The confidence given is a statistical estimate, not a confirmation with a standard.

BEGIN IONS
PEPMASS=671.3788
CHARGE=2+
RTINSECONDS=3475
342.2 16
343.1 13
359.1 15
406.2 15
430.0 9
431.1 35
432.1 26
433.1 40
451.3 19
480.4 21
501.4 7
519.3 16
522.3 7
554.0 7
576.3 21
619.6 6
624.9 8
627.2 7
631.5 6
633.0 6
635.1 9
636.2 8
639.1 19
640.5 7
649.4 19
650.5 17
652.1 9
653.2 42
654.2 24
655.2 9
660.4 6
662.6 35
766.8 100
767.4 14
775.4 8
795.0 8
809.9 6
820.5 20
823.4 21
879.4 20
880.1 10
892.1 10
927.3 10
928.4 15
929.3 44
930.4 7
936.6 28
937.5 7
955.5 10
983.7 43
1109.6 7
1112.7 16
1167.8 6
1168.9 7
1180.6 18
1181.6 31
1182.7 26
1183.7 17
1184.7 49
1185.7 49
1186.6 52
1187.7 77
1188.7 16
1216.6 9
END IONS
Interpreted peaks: 342.2 (y3-NH3), 359.1 (y3), 406.2 (b1), 501.4 (b2-H2O), 519.3 (b2), 522.3 (y4), 576.3 (b3), 662.6 (prec-H2O++), 820.5 (b5), 823.4 (y7), 936.6 (y8), 937.5 (y8 13C), 955.5 (a6), 983.7 (b6), 1167.8 (b8)
Peptide: [TMTpro]-TLGPFYPSR 0.99
Calculated monoisotopic mass: 1340.7413 Da | Matched intensity: 21% | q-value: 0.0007 | Protein: Alpha-crystallin A chain (CRYAA, P02489) | Taxon: Homo sapiens

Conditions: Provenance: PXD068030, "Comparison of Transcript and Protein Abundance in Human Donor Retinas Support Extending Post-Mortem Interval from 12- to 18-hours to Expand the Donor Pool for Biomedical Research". Material from Homo sapiens was analysed. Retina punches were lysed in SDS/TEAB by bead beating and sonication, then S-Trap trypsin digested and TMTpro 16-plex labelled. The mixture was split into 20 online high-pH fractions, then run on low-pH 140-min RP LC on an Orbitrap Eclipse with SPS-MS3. Enzyme: trypsin. Mass spectrometer: Orbitrap Eclipse. Fragmentation method: CID. Expect fragment mass errors of up to 0.5 m/z.